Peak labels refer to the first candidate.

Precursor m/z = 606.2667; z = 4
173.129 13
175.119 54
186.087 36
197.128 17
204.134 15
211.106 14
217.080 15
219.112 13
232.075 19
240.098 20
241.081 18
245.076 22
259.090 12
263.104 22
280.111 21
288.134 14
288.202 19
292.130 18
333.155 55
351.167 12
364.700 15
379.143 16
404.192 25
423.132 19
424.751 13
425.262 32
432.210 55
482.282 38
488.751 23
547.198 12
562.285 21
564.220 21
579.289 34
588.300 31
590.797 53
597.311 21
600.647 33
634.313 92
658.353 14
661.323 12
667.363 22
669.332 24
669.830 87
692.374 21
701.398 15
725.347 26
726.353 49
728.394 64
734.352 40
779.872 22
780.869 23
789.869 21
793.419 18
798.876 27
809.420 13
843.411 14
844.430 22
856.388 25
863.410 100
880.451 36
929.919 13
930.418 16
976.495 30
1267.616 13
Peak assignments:
175.119,y1
288.202,y2
482.282,y3
597.311,y4
726.353,y5
863.410,y6
432.210,y6^2
976.495,y7
488.751,y7^2
562.285,y8^2
590.797,y9^2
1267.616,y10
634.313,y10^2
669.830,y11^2
734.352,y12^2
798.876,y13^2
856.388,y14^2
929.919,y15^2
186.087,b2
333.155,b3
404.192,b4
564.220,b5
661.323,y11-NH3^2
725.347,y12-H2O^2
789.869,y13-H2O^2
547.198,b5-NH3
217.080,int DE-CO
219.112,int AF
232.075,int AC(cam)
241.081,int EE-H2O
245.076,int DE
259.090,int EE
263.104,int FD
292.130,int SGF
379.143,int FAC(cam)
423.132,int C(cam)FD
930.418,y15^2 M+1
Interpretation: NAFAC(cam)FDEEASGFIHEDH(cam)LR (tentative, 55%); alternatively NAFAC(cam)FDEEASGFIHED(cam)HLR (speculative, 15%)
The site of the modification is ambiguous.

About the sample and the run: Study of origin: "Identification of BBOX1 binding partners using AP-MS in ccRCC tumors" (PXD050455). Sample source (organism): Homo sapiens. The protein sample was treated with trypsin for digestion. Instrument: Q Exactive HF (fragmentation by HCD).